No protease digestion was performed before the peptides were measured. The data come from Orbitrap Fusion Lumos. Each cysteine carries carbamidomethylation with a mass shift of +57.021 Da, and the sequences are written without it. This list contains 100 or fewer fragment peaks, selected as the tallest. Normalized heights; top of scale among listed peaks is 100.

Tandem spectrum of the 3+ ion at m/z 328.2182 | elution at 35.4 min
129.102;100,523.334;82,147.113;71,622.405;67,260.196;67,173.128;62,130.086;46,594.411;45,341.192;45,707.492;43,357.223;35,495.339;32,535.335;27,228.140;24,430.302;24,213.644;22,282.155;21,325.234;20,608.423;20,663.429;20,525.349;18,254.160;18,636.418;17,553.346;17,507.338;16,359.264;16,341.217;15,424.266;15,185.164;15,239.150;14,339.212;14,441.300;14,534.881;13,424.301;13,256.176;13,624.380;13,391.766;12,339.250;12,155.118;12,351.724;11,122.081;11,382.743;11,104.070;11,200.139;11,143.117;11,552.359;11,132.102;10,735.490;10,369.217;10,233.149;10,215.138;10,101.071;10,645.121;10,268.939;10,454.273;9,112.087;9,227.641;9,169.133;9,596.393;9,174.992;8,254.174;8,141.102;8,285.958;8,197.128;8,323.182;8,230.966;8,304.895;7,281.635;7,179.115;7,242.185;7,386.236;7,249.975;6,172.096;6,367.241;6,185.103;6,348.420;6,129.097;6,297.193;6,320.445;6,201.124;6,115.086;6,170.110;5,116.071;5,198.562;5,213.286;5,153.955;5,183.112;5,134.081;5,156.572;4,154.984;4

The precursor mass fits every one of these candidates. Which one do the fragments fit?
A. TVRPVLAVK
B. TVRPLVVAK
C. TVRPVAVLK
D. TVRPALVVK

C, that is, TVRPVAVLK. For the b and y ions, the match counts are 10 for A, 8 for B, 13 for C and 9 for D.

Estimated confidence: 0.99
Ion assignments:
| m/z | ion |
|---|---|
| 147.113 | y1 |
| 260.196 | y2 |
| 359.264 | y3 |
| 430.302 | y4 |
| 391.766 | y7(2+) |
| 441.300 | y8(2+) |
| 201.124 | b2 |
| 357.223 | b3 |
| 179.115 | b3(2+) |
| 454.273 | b4 |
| 227.641 | b4(2+) |
| 553.346 | b5 |
| 624.380 | b6 |
| 129.102 | y1-18 |
| 130.086 | y1-17 |
| 242.185 | y2-18 |
| 183.112 | b2-18 |
| 339.212 | b3-18 |
| 170.110 | b3-18(2+) |
| 535.335 | b5-18 |
| 173.128 | a2 |
| 525.349 | a5 |
| 424.266 | RPVA internal |
| 112.087 | immonium R-17 |